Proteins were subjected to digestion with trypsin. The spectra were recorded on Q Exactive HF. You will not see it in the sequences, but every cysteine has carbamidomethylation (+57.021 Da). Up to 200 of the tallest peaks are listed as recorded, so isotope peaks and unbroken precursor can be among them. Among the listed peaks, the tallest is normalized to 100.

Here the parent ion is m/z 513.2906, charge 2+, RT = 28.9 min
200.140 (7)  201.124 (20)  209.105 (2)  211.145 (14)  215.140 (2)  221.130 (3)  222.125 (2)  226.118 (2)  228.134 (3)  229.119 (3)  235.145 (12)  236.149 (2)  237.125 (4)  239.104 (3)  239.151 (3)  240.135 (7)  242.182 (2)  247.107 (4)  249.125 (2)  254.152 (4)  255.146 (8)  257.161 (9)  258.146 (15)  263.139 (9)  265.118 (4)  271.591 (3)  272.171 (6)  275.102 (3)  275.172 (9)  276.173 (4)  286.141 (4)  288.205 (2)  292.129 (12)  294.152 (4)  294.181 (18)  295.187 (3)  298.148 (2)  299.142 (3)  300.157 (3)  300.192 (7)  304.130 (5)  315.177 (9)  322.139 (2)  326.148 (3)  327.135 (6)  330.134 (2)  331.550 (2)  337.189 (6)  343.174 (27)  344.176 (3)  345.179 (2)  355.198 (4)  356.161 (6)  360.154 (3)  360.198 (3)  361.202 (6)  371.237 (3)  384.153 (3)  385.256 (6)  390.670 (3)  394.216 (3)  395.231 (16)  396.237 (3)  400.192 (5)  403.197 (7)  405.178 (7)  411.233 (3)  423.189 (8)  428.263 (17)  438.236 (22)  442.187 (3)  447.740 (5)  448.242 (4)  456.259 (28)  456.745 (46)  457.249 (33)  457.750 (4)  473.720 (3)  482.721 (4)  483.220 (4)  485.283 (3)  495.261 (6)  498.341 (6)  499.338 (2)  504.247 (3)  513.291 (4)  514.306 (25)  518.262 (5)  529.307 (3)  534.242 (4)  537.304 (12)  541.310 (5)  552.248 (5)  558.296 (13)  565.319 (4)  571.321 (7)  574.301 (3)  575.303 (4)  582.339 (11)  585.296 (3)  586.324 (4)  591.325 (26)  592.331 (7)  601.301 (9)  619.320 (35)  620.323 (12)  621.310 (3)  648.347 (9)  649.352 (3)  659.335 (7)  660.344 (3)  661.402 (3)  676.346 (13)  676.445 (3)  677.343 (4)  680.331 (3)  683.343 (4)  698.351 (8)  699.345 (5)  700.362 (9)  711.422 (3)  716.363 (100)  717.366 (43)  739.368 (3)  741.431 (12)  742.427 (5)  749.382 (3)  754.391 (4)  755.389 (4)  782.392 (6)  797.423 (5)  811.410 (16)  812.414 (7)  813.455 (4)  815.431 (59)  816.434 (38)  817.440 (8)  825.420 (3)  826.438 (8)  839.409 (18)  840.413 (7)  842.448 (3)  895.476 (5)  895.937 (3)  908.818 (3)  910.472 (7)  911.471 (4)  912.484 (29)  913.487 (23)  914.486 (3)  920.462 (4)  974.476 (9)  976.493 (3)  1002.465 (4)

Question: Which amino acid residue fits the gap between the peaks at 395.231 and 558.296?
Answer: A difference of 163.065 is observed; it matches tyrosine (Y), residue mass 163.063.

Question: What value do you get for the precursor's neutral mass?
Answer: Result 1024.567 Da; calc: (m/z − 1.00728) × 2.

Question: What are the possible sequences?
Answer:
- IPVGTYTFK, 99%

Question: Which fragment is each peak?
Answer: 716.363: y6, 815.431: y7, 456.745: y8^2, 717.366: y6 isotope, 816.434: y7 isotope, 457.249: y8^2 isotope, 912.484: y8, 913.487: y8 isotope, 294.181: y2, 395.231: y3, 258.146: VGT internal, 211.145: b2, 558.296: y4, 698.351: y6-18, 423.189: GTYT internal, 817.440: y7 2nd isotope, 240.135: VGT-18 internal, 659.335: y5, 304.130: GTY-18 internal, 518.262: PVGTY internal, 797.423: y7-18, 447.740: y8-18^2, 513.291: parent^2, 355.198: PVGT internal, 254.152: PVG internal, 448.242: y8-18^2 isotope, 276.173: y2-18, 457.750: y8^2 2nd isotope, 396.237: y3 isotope, 914.486: y8 2nd isotope, 295.187: y2 isotope, 660.344: y5 isotope, 322.139: GTY internal